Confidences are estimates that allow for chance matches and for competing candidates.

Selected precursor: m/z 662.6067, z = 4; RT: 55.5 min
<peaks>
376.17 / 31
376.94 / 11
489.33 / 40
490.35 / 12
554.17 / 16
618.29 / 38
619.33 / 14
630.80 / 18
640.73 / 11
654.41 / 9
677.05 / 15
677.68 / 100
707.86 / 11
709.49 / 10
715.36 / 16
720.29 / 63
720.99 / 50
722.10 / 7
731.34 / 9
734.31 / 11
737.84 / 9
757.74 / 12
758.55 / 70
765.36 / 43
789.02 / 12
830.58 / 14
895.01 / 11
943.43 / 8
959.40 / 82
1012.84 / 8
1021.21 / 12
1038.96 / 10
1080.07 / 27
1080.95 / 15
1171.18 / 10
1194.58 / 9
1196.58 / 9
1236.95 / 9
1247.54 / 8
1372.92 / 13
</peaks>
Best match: [+229.1629]-LFETEHSQLDVMEQLELK[+229.1629]
Assignment confidence: 0.99
Lower-ranked matches: none close
Modifications: a TMT 6/10/11-plex tag on the N-terminus and a TMT 6/10/11-plex tag on K18
Backbone bonds with an ion: 8 of 17
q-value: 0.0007
Protein: Negative elongation factor C/D (NELFCD, Q8IXH7)
Protein's organism: Homo sapiens
Fragment ions: 376.17 is y1; 489.33 is y2; 618.29 is y3; 677.05 is y15+++; 720.29 is b4 or y16+++; 731.34 is y4; 765.36 is b11++; 830.58 is b12++; 895.01 is b13++; 959.40 is b14++

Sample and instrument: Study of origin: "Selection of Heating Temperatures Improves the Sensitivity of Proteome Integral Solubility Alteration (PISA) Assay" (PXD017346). The sample comes from Homo sapiens. Lysates reduced (TCEP), alkylated (iodoacetamide), SP3 on-bead Lys-C/trypsin digestion, TMT labelling, pooling, high-pH reversed-phase fractionation into 24 fractions; LC-MS/MS with FAIMS on Orbitrap Fusion. Conditions of this sample: material: cell line lysate. Digestion of the proteins employed trypsin. Setup: Orbitrap Fusion, CID. Fragment tolerance: 0.5 m/z.